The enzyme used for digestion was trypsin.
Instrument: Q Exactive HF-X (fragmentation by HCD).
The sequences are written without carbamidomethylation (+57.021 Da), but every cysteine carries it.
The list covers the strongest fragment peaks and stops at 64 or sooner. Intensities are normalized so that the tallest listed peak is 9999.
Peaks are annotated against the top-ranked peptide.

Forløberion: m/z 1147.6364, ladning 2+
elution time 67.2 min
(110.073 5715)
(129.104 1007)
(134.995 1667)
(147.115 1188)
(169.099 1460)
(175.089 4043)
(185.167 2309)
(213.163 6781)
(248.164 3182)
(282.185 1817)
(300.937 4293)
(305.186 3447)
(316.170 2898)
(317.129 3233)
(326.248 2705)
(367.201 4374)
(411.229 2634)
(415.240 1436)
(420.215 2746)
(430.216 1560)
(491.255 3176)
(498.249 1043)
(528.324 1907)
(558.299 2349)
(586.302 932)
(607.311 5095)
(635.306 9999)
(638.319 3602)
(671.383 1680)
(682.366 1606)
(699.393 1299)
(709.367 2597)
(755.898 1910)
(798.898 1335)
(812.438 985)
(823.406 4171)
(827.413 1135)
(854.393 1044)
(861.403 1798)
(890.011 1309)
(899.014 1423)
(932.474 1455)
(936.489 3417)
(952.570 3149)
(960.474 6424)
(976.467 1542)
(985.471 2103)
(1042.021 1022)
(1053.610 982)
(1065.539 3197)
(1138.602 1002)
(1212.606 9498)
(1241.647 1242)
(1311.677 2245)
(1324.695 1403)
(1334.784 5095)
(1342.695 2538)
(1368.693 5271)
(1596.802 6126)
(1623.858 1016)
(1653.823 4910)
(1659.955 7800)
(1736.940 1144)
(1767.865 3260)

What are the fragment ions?
147.115: y1; 248.164: y2; 411.229: y3; 558.299: y4; 671.383: y5; 952.570: y8; 1053.610: y9; 1334.784: y12; 1659.955: y15; 899.014: y16^2; 367.201: b4; 498.249: b5; 635.306: b6; 861.403: b8; 960.474: b9; 1241.647: b12; 1342.695: b13; 755.898: b15^2; 1623.858: b16; 812.438: b16^2; 129.104: y1-H2O; 890.011: y16-H2O^2; 1324.695: b13-H2O; 607.311: a6; 932.474: a9; 282.185: int(PLA); 110.073: immonium H

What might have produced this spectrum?
(pyro)-QIAAMHPEVPLATPALLFYTK [0.99]
Likely co-fragmented peptide: LVIWNGPM(ox)GVFELNAFADGTK [z=2] - 213.163: b2; 305.186: y3; 326.248: b3; 420.215: y4; 491.255: y5; 638.319: y6; 823.406: y8; 936.489: y9; 1065.539: y10; 1212.606: y11; 1311.677: y12; 1368.693: y13